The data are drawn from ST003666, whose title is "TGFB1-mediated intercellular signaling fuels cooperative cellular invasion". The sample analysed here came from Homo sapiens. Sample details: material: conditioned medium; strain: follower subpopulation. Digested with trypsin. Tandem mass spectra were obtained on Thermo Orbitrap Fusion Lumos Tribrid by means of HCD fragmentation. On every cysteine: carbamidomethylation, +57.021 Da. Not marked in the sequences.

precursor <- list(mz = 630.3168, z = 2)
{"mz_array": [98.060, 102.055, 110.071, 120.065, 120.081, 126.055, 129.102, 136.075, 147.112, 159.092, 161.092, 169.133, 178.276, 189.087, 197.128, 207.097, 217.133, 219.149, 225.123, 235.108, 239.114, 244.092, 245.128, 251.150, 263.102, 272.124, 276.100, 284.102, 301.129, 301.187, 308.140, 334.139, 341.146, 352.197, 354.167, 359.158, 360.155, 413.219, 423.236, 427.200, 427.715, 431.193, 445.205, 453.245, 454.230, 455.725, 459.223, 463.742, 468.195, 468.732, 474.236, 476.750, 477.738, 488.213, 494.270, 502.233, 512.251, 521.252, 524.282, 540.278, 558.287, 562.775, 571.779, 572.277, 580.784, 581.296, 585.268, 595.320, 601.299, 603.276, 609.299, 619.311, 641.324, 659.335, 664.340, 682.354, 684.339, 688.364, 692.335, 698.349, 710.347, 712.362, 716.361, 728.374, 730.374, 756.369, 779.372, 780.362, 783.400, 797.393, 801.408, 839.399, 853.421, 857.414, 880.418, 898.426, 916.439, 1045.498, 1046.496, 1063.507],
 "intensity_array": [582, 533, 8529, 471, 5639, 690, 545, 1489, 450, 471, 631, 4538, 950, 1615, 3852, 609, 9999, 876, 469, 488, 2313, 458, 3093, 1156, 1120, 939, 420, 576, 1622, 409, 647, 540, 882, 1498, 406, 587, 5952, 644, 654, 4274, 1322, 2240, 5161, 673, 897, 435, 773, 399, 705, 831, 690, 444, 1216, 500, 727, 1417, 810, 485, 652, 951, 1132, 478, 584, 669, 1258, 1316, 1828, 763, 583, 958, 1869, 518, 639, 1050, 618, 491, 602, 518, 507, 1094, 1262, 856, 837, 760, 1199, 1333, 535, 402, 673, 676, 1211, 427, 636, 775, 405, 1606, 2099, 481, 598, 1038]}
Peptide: VPFDAATLHTST
Conf.: 0.99
Lower-ranked matches: n/a
Mods: none
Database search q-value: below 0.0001
Measured neutral mass: 1258.619 Da
Peptide ends: one end was not made by the enzyme
Stretches of unproven order: none
Peak labels: y1-H2O (102.055), Imm-H (110.071), y1 (120.065), Imm-F (120.081), a2 (169.133), y2-H2O (189.087), b2 (197.128), y2 (207.097), int(PF-CO) (217.133), int(FD-CO) (235.108), int(HT) (239.114), int(PF) (245.128), int(LH) (251.150), int(FD) (263.102), y3 (308.140), int(FDA) (334.139), int(TLH) (352.197), int(DAAT) (359.158), int(PFD) (360.155), int(ATLH) (423.236), int(PFDA) (431.193), y4 (445.205), int(TLHT) (453.245), b4 (459.223), b9^2 (476.750), int(PFDAA) (502.233), b5-H2O (512.251), y5-H2O (540.278), y5 (558.287), y11-H2O^2 (571.779), y11-H2O^2 iso1 (572.277), y11^2 (580.784), b6 (601.299), int(PFDAAT) (603.276), y6-H2O (641.324), y6 (659.335), b7-H2O (684.339), y7-H2O (712.362), y7 (730.374), y8-H2O (783.400), y8 (801.408), y9-H2O (898.426), y9 (916.439), y10-H2O (1045.498), y10-H2O iso1 (1046.496), y10 (1063.507)